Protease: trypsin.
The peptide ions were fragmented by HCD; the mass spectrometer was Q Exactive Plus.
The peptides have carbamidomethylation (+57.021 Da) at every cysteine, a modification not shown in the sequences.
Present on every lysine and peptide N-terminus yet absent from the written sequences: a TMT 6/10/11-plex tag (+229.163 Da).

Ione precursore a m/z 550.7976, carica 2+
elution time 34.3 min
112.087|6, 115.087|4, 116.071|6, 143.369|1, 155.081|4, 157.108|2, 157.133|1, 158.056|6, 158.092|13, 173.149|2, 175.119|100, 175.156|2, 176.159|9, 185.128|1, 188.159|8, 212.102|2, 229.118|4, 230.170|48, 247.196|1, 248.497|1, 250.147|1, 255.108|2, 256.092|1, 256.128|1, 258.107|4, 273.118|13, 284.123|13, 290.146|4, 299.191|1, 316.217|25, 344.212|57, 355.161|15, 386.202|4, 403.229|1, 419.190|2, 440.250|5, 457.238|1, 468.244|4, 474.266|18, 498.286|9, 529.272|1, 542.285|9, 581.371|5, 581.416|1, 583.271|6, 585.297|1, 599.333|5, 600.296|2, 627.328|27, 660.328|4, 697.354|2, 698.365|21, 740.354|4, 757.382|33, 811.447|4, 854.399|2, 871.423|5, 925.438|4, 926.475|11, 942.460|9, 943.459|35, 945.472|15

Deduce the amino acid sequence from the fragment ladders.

The precursor's neutral mass is 1099.581 Da, given m/z 550.7976 and charge 2+.

y ladder, starting at 19.018 for water plus a proton, read from the C-terminus:
y1 175.119: +156.101 = R
y2 290.146: +115.027 = D
y3 403.229: +113.083 = L/I
y4 474.266: +71.037 = A
y 660.328: +186.062 = a gap that fits W, or A + D, or E + G (order open)
y 757.382: +97.054 = P
Intact peptide (MH+) less the final y ion: 343.21 = N with the terminal +229.16

b series (read from the N-terminus; start 1.007, a proton):
b1 344.212: +343.205 = N with the terminal +229.16
b3 498.286: +154.074 = a gap that fits G + P (order open)
b4 627.328: +129.042 = E
b5 698.365: +71.037 = A
b6 811.447: +113.082 = L/I
b7 926.475: +115.028 = D
Last b ion to MH+ minus water: 156.10 = R

Across the two ladders, b 498.286 to the complement of y 660.328: 57.02 = G

NPGEALDR, calculated mass 1099.582 Da, is the peptide that was matched. These steps cannot tell L from I.

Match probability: 0.99
Interpreted peaks:
112.087	imm R-NH3
155.081	int(PG)
157.108	y1-H2O
157.133	int(AL-CO)
158.092	y1-NH3
175.119	y1
185.128	int(AL)
229.118	int(LD)
230.170	cleaved tag
258.107	int(GEA)
273.118	y2-NH3
284.123	int(PGE)
290.146	y2
316.217	a1
344.212	b1
355.161	int(PGEA)
386.202	y3-NH3
403.229	y3
457.238	y4-NH3
468.244	int(PGEAL)
474.266	y4
498.286	b3
542.285	prec-NH3 2+
583.271	int(PGEALD)
585.297	y5-H2O
599.333	a4
627.328	b4
660.328	y6
698.365	b5
740.354	y7-NH3
757.382	y7
811.447	b6
926.475	b7